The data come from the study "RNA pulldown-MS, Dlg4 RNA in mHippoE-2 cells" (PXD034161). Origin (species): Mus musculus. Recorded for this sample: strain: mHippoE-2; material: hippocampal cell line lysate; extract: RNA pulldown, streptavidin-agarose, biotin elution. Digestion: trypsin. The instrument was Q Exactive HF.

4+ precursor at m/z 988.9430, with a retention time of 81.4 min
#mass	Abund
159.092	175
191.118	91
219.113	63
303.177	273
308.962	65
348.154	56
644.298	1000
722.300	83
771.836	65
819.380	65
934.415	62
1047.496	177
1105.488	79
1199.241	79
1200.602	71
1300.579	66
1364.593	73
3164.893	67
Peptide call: AFEETQIDIPGGGSHGGSSM(ox)SLWEVMQSNM(ox)IPEDQR
Estimated confidence: likely
Other candidates: AFEETQIDIPGGGSHGGSSMSLWEVM(ox)QSNM(ox)IPEDQR - long shot
Protein: Plectin (Plec, Q9QXS1); Protein's organism: Mus musculus; Neutral mass: 3951.743 Da
Matched peaks (first sequence): 159.092 -> imm. W | 191.118 -> a2+ | 219.113 -> b2+ | 303.177 -> y2+ | 348.154 -> b3+ | 644.298 -> y5+ | 819.380 -> b7+ | 934.415 -> b8+ | 1047.496 -> b9+ | 1105.488 -> y9+ | 1364.593 -> y11+